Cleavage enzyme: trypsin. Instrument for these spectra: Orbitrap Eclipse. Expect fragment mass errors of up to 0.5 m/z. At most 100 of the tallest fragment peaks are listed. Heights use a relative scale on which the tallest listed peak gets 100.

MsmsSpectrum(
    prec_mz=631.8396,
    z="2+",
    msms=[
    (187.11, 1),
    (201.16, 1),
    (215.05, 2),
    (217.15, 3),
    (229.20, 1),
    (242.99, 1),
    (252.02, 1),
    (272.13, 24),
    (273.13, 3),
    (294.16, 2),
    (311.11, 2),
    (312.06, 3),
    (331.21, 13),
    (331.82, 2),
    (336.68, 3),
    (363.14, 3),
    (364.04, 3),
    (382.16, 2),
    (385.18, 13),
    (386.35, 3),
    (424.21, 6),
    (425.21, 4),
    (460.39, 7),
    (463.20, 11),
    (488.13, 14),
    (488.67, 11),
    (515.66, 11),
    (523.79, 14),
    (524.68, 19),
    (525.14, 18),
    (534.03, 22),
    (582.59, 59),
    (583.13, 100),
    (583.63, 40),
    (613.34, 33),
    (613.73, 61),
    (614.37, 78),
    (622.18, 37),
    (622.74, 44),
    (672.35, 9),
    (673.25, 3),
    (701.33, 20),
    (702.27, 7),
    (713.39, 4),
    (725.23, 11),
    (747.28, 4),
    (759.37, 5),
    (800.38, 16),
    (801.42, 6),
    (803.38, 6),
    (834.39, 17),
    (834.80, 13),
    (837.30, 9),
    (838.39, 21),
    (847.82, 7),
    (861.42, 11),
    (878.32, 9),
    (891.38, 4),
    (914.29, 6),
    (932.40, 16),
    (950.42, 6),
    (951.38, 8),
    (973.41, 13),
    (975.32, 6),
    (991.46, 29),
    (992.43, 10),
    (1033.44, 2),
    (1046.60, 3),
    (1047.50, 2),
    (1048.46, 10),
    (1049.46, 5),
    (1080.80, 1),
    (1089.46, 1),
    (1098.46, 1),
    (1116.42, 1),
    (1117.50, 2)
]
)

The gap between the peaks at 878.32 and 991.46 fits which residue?
The spacing of 113.14 matches leucine or isoleucine (L/I), whose residue mass is 113.08.

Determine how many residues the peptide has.
Residue count: 11.

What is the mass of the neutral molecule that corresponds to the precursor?
1261.665 Da; that is (m/z − 1.00728) times 2.

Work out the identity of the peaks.
272.13 [y2], 385.18 [y3], 614.37 [y5], 701.33 [y6], 800.38 [y7], 1046.60 [y9], 523.79 [y9^2], 217.15 [b2], 364.04 [b3], 463.20 [b4], 878.32 [b8], 991.46 [b9], 759.37 [b7-H2O], 861.42 [b8-NH3], 973.41 [b9-H2O], 622.74 [precursor-H2O^2], 386.35 [y3 M+1], 702.27 [y6 M+1], 801.42 [y7 M+1], 992.43 [b9 M+1], 1047.50 [y9 M+1]

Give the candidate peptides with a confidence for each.
* SEFVVSQTLPR (confident)

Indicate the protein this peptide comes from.
SAGA complex subunit NGG1 (NGG1, P32494), residues 226 to 236.

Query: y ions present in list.
y2, y3, y5, y6, y7 and y9.